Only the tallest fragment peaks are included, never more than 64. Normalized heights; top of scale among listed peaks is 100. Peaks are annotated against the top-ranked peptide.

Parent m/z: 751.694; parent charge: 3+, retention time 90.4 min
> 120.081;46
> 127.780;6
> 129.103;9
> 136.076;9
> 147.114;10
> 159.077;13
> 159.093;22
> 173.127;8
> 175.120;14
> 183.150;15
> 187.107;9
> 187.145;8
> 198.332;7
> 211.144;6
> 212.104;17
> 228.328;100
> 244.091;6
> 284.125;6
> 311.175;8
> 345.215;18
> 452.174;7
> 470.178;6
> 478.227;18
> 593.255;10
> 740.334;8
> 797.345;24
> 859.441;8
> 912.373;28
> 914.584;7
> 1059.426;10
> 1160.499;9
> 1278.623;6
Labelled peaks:
imm(F) 120.081
a2 159.077
y1 175.120
b3 284.125
internal PNV 311.175
y4 478.227
y5 593.255
y7 797.345
y8 912.373
y10 1160.499
Suggested sequence: GEPLPNVTLTATFDGFDTSDR, probability 0.90
Mods: none | Formula: C98H149N25O36 | Source protein: Nickel uptake substrate-specific transmembrane region (NCTC10529_00479, A0AAX2J1G4) | Observed mass: 2252.060 Da | Residues whose order the peaks leave open: G1-P3, L4-A11, T12-F13, G15-F16, T18-D20

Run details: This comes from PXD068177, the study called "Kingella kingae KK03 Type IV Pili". Species of origin: Kingella kingae PYKK081. Conditions of this sample: strain: KK03; genotype: wild type; material: purified type IV pili; medium: chocolate agar. Peptides were generated by digestion with trypsin. Tandem mass spectra were obtained on Orbitrap Exploris 480.